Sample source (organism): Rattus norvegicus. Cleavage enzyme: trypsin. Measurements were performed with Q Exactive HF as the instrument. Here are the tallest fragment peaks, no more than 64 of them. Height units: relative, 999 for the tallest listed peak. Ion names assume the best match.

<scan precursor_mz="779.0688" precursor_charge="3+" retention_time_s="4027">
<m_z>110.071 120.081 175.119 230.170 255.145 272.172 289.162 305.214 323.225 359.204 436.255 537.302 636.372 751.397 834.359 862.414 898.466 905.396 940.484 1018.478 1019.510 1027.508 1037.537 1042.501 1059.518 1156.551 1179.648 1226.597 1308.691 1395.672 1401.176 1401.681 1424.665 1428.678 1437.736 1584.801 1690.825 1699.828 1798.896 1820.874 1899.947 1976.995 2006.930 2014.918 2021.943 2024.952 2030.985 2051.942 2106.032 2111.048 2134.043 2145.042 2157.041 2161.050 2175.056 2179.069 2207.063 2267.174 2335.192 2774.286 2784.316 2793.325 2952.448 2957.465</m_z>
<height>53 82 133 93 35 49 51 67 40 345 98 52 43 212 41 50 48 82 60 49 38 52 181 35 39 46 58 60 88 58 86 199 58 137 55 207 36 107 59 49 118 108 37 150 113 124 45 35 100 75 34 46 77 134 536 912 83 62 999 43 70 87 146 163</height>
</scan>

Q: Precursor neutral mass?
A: From (m/z − 1.00728) × 3 we get 2334.185 Da.

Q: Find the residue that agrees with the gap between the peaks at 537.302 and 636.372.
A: A gap of 99.070 fits valine (V), residue mass 99.068.

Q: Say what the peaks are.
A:
175.119  y1
272.172  y2
359.204  y3
1179.648  y7
1308.691  y8
1437.736  y9
1584.801  y10
1699.828  y11
1798.896  y12
1899.947  y13
436.255  b1
537.302  b2
636.372  b3
751.397  b4
898.466  b5
1027.508  b6
1156.551  b7
1976.995  b11
255.145  y2-NH3
2335.192  prec
120.081  imm F
305.214  tag ion

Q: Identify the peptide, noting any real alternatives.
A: (+304.21)-MTVDFEEC(+57.02)LK(+304.21)DSPR [99%]